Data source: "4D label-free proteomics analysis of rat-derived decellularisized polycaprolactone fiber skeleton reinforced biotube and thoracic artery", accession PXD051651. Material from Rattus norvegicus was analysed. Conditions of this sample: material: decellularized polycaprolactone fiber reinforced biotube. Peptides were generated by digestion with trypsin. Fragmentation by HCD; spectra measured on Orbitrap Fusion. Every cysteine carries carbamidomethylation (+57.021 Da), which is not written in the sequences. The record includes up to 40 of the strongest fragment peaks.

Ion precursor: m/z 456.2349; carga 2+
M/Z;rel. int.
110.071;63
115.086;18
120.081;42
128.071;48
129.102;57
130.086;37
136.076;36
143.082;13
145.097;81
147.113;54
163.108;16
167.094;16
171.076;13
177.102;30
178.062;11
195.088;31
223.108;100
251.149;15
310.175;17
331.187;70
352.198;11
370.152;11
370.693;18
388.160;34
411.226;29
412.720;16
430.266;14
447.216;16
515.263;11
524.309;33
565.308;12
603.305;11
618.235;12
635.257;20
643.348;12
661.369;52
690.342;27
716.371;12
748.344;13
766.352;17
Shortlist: {"SYHITYK": 0.99}
Formula: C43H62N10O12
Intensity explained: 57%
Bonds covered: 6 of 6
Source protein: Collagen type XII alpha 1 chain (Col12a1, A0A0G2KAJ7)
Protein positions: 661-667
Order taken from the database: none
Interpreted peaks:
ion	m/z
y1 +K	147.11
y2 +Y	310.18
y3 +T	411.23
y4 +I	524.31
y5 +H	661.37
y5 2+	331.19
y6 2+ +Y	412.72
b3 +SYH	388.16
y1-H2O	129.10
y1-NH3	130.09
y5-H2O	643.35
b3-H2O	370.15
a2	223.11
internal HI	251.15
internal HIT	352.20
internal YHIT	515.26
Imm-H	110.07
Imm-Y	136.08